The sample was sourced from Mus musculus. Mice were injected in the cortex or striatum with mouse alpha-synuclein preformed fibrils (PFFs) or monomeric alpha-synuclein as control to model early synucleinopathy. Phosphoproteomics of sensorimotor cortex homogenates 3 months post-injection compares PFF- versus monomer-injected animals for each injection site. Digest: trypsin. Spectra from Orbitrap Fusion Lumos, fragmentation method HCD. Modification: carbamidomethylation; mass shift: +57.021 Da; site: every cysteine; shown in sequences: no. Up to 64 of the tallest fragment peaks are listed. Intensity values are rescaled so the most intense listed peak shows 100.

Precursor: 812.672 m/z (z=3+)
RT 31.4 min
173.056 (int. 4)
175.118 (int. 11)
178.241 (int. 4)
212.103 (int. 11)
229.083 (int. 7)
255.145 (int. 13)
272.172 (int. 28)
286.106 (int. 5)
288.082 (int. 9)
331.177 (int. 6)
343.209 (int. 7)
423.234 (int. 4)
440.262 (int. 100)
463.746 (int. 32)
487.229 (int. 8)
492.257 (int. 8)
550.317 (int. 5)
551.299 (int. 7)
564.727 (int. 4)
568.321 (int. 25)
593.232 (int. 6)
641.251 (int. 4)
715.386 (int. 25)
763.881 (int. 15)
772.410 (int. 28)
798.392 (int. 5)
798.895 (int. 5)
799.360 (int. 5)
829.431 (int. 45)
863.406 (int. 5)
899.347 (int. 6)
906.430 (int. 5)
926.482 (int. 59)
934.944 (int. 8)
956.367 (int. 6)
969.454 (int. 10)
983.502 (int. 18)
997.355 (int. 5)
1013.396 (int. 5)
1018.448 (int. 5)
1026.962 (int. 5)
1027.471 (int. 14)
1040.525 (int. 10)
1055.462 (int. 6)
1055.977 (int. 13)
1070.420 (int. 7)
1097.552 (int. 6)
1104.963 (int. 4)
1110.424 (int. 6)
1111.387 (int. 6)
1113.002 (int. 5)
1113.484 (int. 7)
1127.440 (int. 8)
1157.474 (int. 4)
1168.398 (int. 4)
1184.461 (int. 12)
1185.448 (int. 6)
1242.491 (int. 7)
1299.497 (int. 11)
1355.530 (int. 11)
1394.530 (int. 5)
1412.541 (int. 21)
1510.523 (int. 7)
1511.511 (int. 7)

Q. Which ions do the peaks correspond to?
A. 175.12 = y1 +R | 272.17 = y2 +P | 343.21 = y3 +A | 440.26 = y4 +P | 568.32 = y5 +Q | 715.39 = y6 +F | 772.41 = y7 +G | 829.43 = y8 +G | 926.48 = y9 +P | 463.75 = y9++ | 983.50 = y10 +G | 492.26 = y10++ | 1040.53 = y11 +G | 1097.55 = y12 +G | 798.39 = y19++ | 906.43 = y21++ +SE | 934.94 = y22++ +G | 1018.45 = y23++ +S(ph) | 229.08 = b2 +(ac)-AD | 286.11 = b3 +G | 1168.40 = b12 | 1510.52 = b18 | 255.15 = y2-NH3 | 423.23 = y4-NH3 | 551.30 = y5-NH3 | 969.45 = y23-H3PO4++ | 1026.96 = y24-H3PO4++ | 1055.46 = y25-H3PO4++ | 1113.00 = y26-H3PO4++ | 899.35 = b9-H3PO4 | 956.37 = b10-H3PO4 | 1013.40 = b11-H3PO4 | 1070.42 = b12-H3PO4 | 1127.44 = b13-H3PO4 | 1184.46 = b14-H3PO4 | 1355.53 = b17-H3PO4 | 1412.54 = b18-H3PO4 | 173.06 = int DG | 212.10 = int GGP | 288.08 = int DGD | 487.23 = int PGGFQ | 798.90 = y19++ isotope

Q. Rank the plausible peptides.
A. (ac)-ADGDS(ph)GSERGGGGGGGGGPGGFQPAPR - 0.98

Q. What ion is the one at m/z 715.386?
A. The ion at m/z 715.386 is y6, corresponding to the last 6 residues (FQPAPR), charge 1+.